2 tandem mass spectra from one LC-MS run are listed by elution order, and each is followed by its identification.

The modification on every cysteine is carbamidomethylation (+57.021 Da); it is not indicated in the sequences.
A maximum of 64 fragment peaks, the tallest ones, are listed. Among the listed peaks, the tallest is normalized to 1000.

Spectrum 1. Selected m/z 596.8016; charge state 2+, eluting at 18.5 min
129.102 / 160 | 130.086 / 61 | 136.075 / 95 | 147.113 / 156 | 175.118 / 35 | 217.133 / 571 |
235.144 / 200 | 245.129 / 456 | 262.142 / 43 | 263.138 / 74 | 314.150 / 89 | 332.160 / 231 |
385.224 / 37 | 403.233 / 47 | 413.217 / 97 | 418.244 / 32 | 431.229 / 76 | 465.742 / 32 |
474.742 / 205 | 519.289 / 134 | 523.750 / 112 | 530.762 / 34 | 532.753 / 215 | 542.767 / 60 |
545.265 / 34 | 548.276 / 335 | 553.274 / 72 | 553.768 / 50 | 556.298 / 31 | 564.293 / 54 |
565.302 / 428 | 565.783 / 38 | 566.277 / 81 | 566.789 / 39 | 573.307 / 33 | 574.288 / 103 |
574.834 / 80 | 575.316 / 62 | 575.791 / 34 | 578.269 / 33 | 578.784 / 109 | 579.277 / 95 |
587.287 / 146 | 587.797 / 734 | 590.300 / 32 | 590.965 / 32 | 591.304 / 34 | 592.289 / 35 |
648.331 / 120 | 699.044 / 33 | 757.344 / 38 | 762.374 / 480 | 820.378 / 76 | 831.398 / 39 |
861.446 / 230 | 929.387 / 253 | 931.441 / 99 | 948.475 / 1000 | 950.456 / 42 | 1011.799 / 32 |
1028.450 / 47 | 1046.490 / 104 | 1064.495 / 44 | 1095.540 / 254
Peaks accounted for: {"147.113": "y1 +K", "262.142": "y2 +D", "418.244": "y3 +R", "519.289": "y4 +T", "648.331": "y5 +E", "762.374": "y6 +N", "861.446": "y7 +V", "948.475": "y8 +S", "474.742": "y8²⁺", "1095.540": "y9 +F", "548.276": "y9²⁺", "245.129": "b2 +PF", "332.160": "b3 +S", "431.229": "b4 +V", "1046.490": "b9", "523.750": "b9²⁺", "129.102": "y1-H2O", "130.086": "y1-NH3", "931.441": "y8-NH3", "314.150": "b3-H2O", "413.217": "b4-H2O", "757.344": "b7-H2O", "217.133": "a2", "403.233": "a4", "587.797": "p-H2O²⁺"}
Call: PFSVNETRDK, confident, 99%
Formula: C51H81N15O18
Calculated mass: 1191.5884 Da

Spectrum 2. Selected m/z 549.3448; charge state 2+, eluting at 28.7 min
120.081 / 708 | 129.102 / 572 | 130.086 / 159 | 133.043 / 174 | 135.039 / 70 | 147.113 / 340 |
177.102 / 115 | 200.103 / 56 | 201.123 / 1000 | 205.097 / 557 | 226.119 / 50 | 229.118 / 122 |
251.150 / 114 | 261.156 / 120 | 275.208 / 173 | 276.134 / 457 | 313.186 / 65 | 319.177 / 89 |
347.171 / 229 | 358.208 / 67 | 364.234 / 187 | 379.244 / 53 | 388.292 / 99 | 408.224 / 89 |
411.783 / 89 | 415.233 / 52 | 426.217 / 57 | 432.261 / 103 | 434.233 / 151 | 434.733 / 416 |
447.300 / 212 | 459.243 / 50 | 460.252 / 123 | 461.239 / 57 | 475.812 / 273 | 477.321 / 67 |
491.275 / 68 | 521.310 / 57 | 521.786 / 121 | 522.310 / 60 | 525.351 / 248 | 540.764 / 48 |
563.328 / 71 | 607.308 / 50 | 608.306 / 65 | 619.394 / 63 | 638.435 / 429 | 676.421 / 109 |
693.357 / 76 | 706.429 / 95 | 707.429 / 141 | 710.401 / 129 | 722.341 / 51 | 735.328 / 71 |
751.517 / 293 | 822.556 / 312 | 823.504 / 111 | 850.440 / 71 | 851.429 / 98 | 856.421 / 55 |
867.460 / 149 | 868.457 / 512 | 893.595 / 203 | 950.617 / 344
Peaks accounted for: {"147.113": "y1 +K", "275.208": "y2 +K", "388.292": "y3 +I", "525.351": "y4 +H", "638.435": "y5 +L", "751.517": "y6 +I", "822.556": "y7 +A", "411.783": "y7²⁺", "893.595": "y8 +A", "447.300": "y8²⁺", "950.617": "y9 +G", "475.812": "y9²⁺", "205.097": "b2 +FG", "276.134": "b3 +A", "347.171": "b4 +A", "460.252": "b5 +I", "710.401": "b7 +LH", "129.102": "y1-H2O", "130.086": "y1-NH3", "177.102": "a2", "319.177": "a4", "432.261": "a5", "200.103": "int GAA", "251.150": "int LH", "313.186": "int GAAI", "364.234": "int ILH", "379.244": "int HIK", "477.321": "int ILHI", "120.081": "imm F"}
Call: FGAAILHIKK, confident, 99%
Formula: C53H88N14O11
Calculated mass: 1096.6757 Da

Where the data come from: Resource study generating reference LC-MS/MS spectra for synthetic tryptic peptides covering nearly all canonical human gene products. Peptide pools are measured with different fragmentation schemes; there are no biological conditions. Experimental condition: run type: standard. Fragmentation technique: HCD. Sample: chemically synthesised peptides.